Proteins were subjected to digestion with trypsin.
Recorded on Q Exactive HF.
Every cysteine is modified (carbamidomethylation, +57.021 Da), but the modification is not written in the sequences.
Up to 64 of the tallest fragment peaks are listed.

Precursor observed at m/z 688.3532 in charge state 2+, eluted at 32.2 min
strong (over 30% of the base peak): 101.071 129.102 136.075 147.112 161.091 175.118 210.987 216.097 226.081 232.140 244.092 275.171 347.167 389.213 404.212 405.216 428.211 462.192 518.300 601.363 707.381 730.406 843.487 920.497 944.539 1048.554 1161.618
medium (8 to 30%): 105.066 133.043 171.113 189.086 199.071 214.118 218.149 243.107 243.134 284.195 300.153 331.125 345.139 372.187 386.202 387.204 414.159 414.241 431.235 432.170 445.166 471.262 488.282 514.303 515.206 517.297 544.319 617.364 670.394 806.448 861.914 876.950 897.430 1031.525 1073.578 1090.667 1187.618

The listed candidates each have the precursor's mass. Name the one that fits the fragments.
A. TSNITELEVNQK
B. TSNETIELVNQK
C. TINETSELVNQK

B = TSNETIELVNQK. Matched ions (b and y): 8 for A, 12 for B and 6 for C.

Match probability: 0.90
Marked peaks: {"147.112": "y1 +K", "275.171": "y2 +Q", "389.213": "y3 +N", "488.282": "y4 +V", "601.363": "y5 +L", "730.406": "y6 +E", "843.487": "y7 +I", "944.539": "y8 +T", "1073.578": "y9 +E", "1187.618": "y10 +N", "189.086": "b2 +TS", "432.170": "b4 +NE", "129.102": "y1-H2O", "372.187": "y3-NH3", "414.159": "b4-H2O", "515.206": "b5-H2O", "161.091": "a2", "331.125": "int. SNE", "345.139": "int. NET", "101.071": "imm Q"}